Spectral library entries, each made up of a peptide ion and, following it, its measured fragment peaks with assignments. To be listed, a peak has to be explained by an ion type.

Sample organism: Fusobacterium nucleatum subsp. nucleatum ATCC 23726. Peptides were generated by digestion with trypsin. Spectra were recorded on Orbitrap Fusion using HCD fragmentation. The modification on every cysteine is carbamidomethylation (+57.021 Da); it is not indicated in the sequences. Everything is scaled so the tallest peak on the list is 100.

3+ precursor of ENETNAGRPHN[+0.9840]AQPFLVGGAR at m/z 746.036
158.093 5 y1-NH3
175.119 11 y1
186.088 6 int(NA)
214.119 16 int(VGG)
216.098 8 a2
217.134 9 int(PF-CO)
226.083 33 b2-H2O
227.067 6 b2-NH3
235.120 8 int(PH)
244.093 22 b2
245.129 9 int(PF)
343.174 6 y4-NH3
345.141 6 a3
355.126 12 b3-H2O
358.214 11 int(PFL)
360.200 20 y4
373.136 6 b3
408.741 7 y8^2
459.269 22 y5
572.353 21 y6
701.811 5 b13-H2O^2
719.422 18 y7
789.421 23 y15^2
799.450 5 y8-NH3
816.475 100 y8
824.940 20 y16^2
854.378 8 b8-H2O
855.367 5 b8-NH3
872.387 6 b8
873.449 7 y17-NH3^2
881.961 30 y17^2
923.975 9 y18-NH3^2
932.485 34 y18^2
944.533 12 y9
988.000 6 y19-H2O^2
988.499 8 y19-NH3^2
997.006 17 y19^2
1015.570 86 y10
1106.499 7 b10
1130.597 32 y11
1364.708 10 y13
Confidence: 99%

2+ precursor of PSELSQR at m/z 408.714
101.071 2 imm Q
102.055 3 imm E
112.087 3 imm R-NH3
157.097 27 a2
157.109 2 y1-H2O
158.093 7 y1-NH3
167.082 11 b2-H2O
175.119 31 y1
185.092 12 b2
189.088 3 int(SE-CO)
198.087 1 int(SQ-H2O)
199.072 2 int(SE-H2O)
201.124 2 int(LS)
215.139 2 int(EL-CO)
216.098 11 int(SQ)
217.082 11 int(SE)
243.135 2 int(EL)
286.152 12 y2-NH3
296.125 7 b3-H2O
303.178 4 y2
311.172 1 int(LSQ-H2O)
312.156 2 int(SEL-H2O)
314.136 5 b3
329.183 1 int(LSQ)
330.167 6 int(SEL)
373.184 12 y3-NH3
390.211 18 y3
417.199 3 int(SELS)
485.284 2 y4-H2O
486.268 5 y4-NH3
503.295 36 y4
614.327 6 y5-H2O
632.338 29 y5
701.359 10 y6-H2O
702.350 4 y6-NH3
719.370 100 y6
Confidence: 99%